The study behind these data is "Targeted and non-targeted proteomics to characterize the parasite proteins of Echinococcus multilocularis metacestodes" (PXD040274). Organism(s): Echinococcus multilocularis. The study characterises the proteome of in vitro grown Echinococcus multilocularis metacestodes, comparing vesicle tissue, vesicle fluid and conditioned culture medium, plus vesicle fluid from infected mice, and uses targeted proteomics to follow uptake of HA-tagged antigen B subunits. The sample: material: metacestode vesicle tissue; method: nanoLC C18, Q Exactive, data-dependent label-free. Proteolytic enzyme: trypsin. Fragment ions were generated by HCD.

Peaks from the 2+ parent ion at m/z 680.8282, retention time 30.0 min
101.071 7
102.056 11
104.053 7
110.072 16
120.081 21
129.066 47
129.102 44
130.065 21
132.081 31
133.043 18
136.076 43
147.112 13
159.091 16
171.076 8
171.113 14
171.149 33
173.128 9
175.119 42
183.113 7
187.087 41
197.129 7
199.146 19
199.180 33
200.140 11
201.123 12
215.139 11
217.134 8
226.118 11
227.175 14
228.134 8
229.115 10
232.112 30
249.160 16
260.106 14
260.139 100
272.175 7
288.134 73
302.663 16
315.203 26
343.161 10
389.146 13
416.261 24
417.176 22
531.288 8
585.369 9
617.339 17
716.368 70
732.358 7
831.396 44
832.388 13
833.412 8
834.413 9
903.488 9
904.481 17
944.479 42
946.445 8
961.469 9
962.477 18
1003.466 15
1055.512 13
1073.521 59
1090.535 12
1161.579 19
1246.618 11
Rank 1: TWELDGQDLQR
ID confidence: 0.99
PTMs: none
Share of listed intensity explained: 39%
Protein: Neurofascin/L1/NrCAM C-terminal domain-containing protein (EmuJ_001058700, A0A068YDM3)
Position in protein: 568-578
Peak labels:
101.071 7 Imm-Q
102.056 11 Imm-E
104.053 7 n/a
110.072 16 n/a
120.081 21 n/a
129.066 47 n/a
129.102 44 n/a
130.065 21 n/a
132.081 31 n/a
133.043 18 n/a
136.076 43 n/a
147.112 13 n/a
159.091 16 Imm-W
171.076 8 n/a
171.113 14 n/a
171.149 33 n/a
173.128 9 n/a
175.119 42 y_1
183.113 7 n/a
187.087 41 n/a
197.129 7 n/a
199.146 19 n/a
199.180 33 n/a
200.140 11 n/a
201.123 12 n/a
215.139 11 n/a
217.134 8 n/a
226.118 11 n/a
227.175 14 n/a
228.134 8 n/a
229.115 10 n/a
232.112 30 n/a
249.160 16 n/a
260.106 14 n/a
260.139 100 a_2
272.175 7 n/a
288.134 73 b_2
302.663 16 n/a
315.203 26 n/a
343.161 10 n/a
389.146 13 n/a
416.261 24 y_3
417.176 22 b_3
531.288 8 y_4
585.369 9 n/a
617.339 17 n/a
716.368 70 y_6
732.358 7 n/a
831.396 44 y_7
832.388 13 n/a
833.412 8 n/a
834.413 9 n/a
903.488 9 n/a
904.481 17 n/a
944.479 42 y_8
946.445 8 n/a
961.469 9 n/a
962.477 18 n/a
1003.466 15 n/a
1055.512 13 y_9-H2O
1073.521 59 y_9
1090.535 12 n/a
1161.579 19 n/a
1246.618 11 n/a